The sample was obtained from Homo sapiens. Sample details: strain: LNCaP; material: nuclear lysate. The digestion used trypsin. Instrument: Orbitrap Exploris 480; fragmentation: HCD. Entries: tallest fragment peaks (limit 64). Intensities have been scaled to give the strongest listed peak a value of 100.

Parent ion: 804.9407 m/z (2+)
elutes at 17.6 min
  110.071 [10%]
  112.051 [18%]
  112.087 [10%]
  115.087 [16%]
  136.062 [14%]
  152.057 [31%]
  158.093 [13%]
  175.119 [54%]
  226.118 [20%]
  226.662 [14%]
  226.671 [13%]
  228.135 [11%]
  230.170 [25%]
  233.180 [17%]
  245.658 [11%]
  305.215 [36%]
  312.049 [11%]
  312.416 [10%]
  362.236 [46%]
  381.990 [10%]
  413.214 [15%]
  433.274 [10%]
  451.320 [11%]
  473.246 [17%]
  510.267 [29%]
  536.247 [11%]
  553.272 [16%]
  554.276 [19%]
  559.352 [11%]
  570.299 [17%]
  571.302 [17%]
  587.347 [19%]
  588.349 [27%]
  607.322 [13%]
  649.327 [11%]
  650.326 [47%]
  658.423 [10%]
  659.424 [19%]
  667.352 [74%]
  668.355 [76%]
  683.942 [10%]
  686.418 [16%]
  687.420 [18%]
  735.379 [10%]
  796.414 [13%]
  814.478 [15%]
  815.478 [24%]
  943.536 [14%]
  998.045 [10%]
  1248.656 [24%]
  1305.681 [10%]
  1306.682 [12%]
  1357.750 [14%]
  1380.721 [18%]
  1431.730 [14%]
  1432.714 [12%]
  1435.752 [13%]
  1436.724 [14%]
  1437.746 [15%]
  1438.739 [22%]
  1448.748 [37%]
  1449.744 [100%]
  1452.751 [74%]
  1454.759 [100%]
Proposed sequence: [TMTpro]-GPQVQQPPPSNR (very high)
Monoisotopic mass: 1607.8704 Da
Explained intensity: 27%
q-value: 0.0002
Source protein: Protein transport protein Sec23A (SEC23A, Q15436)
Location: 217-228
Protein's organism: Homo sapiens
Observed mass: 1607.867 Da
Fragment annotation: y1 (175.119); y4 (473.246); y5 (570.299); y6 (667.352); b1 (362.236); b3 (587.347); b4 (686.418); b5 (814.478); y1-NH3 (158.093); y5-NH3 (553.272); y6-NH3 (650.326); a3 (559.352); a4 (658.423); Imm-R-NH3 (112.087); tag ion (305.215)